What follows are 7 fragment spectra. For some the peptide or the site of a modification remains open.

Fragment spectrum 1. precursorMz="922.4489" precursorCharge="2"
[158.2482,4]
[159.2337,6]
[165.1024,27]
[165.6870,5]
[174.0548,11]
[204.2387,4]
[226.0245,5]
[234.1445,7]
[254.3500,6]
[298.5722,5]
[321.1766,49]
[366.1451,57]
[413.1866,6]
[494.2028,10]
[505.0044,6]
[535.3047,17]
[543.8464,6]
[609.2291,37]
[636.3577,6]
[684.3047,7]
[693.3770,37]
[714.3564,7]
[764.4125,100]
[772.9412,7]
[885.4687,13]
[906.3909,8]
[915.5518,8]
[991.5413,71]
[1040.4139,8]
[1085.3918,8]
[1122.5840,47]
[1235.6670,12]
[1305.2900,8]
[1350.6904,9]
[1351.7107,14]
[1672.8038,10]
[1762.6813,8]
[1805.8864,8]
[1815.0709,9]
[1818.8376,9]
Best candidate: FW(+31.99)QDLMNIAGTTLSSK
Confidence in the match: 90%
Modifications: dioxidation on W2
Share of listed intensity explained: 67%
Peak assignments:
- y8, 764.41
- y10, 991.54
- b2, 366.15
- y3, 321.18
- y11, 1122.58
- y7, 693.38
- b4, 609.23
- y5, 535.30
- y12, 1235.67
- b3, 494.20
- y13, 1350.69
- y2, 234.14
- y6, 636.36

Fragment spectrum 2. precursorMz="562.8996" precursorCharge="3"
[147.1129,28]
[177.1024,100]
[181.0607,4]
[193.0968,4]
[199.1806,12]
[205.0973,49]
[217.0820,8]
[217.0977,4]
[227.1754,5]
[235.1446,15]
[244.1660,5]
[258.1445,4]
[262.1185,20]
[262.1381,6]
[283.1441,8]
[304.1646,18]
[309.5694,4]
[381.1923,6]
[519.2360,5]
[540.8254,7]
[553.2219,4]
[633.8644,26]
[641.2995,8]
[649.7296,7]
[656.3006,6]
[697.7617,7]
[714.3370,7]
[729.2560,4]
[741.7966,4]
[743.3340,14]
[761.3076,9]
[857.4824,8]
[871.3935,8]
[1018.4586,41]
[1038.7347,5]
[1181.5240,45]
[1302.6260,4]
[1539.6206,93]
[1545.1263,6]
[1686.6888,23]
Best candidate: FGYVDFESAEDLEK plus a calcium ion in place of two protons (+37.947 Da), site not determined
Confidence in the match: 30%
Peak assignments:
- a2, 177.10
- y13, 1539.62
- b2, 205.10
- y1, 147.11
- parent, 1686.69
- y13-H2O²⁺, 761.31
- y12²⁺, 741.80
- y2-H2O, 258.14
- y9²⁺, 553.22

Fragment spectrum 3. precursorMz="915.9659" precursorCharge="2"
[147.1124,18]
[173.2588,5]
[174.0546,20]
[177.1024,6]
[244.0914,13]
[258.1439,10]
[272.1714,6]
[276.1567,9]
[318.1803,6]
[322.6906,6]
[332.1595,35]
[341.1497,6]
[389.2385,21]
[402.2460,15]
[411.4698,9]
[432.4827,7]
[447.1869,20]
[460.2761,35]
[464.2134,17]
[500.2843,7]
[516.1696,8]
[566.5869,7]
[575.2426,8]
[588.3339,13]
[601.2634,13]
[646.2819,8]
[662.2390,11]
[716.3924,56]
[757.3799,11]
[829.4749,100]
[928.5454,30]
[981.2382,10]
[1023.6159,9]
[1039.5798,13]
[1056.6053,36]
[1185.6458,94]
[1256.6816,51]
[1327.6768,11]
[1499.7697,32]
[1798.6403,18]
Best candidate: LW(+31.99)DQAEQVLQQALEK
Confidence in the match: 90%
Modifications: dioxidation on W2
Share of listed intensity explained: 74%
Peak assignments:
- y7, 829.47
- y10, 1185.65
- y6, 716.39
- y11, 1256.68
- y9, 1056.61
- b2, 332.16
- y4, 460.28
- y13, 1499.77
- y8, 928.55
- y3, 389.24
- b3, 447.19
- y1, 147.11
- y9-NH3, 1039.58
- int. DQ, 244.09
- y5, 588.33
- y2-H2O, 258.14
- y2, 276.16
- b5, 646.28
- b4, 575.24

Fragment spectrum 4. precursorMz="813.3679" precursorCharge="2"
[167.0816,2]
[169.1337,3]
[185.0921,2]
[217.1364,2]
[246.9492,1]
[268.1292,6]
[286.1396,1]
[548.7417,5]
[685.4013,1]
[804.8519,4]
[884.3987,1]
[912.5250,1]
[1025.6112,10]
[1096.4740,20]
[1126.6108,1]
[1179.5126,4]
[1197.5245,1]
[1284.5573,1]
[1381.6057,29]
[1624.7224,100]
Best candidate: LMPSTPDSGMYSPSR
Confidence in the match: 90%
Modifications: none
Share of listed intensity explained: 38%
Termini: one end was not made by the enzyme
Peak assignments:
- y13, 1381.61
- y10, 1096.47
- int. PST-H2O, 268.13
- y10²⁺, 548.74
- parent-NH3²⁺, 804.85
- y11-H2O, 1179.51
- a2, 217.14
- y8, 884.40
- y11, 1197.52
- y12, 1284.56
- int. PST, 286.14

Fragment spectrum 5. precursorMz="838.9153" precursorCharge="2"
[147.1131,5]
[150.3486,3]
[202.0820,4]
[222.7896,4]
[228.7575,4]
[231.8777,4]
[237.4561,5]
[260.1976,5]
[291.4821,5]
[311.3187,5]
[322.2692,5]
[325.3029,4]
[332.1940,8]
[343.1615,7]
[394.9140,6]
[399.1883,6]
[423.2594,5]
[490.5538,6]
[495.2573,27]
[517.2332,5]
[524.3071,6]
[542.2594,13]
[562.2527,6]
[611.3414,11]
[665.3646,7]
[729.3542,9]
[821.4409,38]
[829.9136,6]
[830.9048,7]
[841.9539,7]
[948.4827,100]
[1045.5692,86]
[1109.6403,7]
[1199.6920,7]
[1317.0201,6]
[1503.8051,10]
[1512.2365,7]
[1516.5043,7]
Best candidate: GGLDSNGKPADAVYGQK
Confidence in the match: 90%
Modifications: none
Share of listed intensity explained: 40%
Termini: one end was not made by the enzyme
Peak assignments:
- y9, 948.48
- y4, 495.26
- b12²⁺, 542.26
- b8, 729.35
- y3, 332.19
- b4, 343.16
- y6, 665.36
- parent-H2O²⁺, 829.91
- y1, 147.11

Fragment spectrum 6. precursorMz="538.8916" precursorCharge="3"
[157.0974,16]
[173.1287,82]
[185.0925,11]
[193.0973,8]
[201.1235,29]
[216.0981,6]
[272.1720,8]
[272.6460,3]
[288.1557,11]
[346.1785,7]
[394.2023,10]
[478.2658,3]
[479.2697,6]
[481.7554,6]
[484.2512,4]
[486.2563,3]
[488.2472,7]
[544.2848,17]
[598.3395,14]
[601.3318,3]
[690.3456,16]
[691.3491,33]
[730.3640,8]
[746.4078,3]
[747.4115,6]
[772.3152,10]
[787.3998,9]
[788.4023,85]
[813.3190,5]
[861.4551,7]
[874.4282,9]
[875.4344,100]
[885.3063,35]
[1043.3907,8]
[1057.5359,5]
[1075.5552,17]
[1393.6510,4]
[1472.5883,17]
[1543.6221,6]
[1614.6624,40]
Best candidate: AAGEGQFADWPQGSR and a calcium ion in place of two protons (+37.947 Da), position not fixed by the fragments
Confidence in the match: 40%
Peak assignments:
- parent, 1614.66
- b9, 885.31
- y5, 544.28
- y13, 1472.59
- y14²⁺, 772.32
- y6, 730.36
- y14, 1543.62
- y5²⁺, 272.65

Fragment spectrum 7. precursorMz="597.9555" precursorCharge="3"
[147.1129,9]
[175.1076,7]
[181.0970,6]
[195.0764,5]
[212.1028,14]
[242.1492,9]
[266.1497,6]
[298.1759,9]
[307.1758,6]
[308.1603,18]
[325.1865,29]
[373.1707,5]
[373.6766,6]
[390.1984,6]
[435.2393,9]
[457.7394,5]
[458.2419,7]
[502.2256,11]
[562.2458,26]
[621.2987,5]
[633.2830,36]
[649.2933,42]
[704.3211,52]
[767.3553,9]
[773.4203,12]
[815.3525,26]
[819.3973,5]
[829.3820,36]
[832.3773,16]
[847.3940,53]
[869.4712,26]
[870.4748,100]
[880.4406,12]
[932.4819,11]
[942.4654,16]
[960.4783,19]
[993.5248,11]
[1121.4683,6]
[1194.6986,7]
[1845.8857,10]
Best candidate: SREEFPTLQAAGDQDK
Confidence in the match: 99%
Modifications: none
Share of listed intensity explained: 55%
Termini: one end was not made by the enzyme
Peak assignments:
- b7, 847.39
- y7, 704.32
- b5, 649.29
- y6, 633.28
- b7-H2O, 829.38
- y5, 562.25
- y8-NH3, 815.35
- b8, 960.48
- y8, 832.38
- b8-H2O, 942.47
- a8, 932.48
- b4, 502.23
- y1, 147.11
- int. LQ, 242.15
- y3, 390.20
- b6²⁺, 373.68
- y3-NH3, 373.17
- a5, 621.30
- a7, 819.40

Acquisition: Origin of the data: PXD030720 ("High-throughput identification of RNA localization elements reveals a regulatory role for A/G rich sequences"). The sample was obtained from Mus musculus. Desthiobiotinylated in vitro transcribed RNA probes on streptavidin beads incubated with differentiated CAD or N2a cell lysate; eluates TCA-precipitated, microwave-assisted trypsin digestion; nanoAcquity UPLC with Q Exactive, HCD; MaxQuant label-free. Cleavage enzyme: trypsin. Source instrument: Q Exactive HF. These are deconvoluted peaks, so an ion of higher charge, the precursor included, can appear at its 1+ m/z.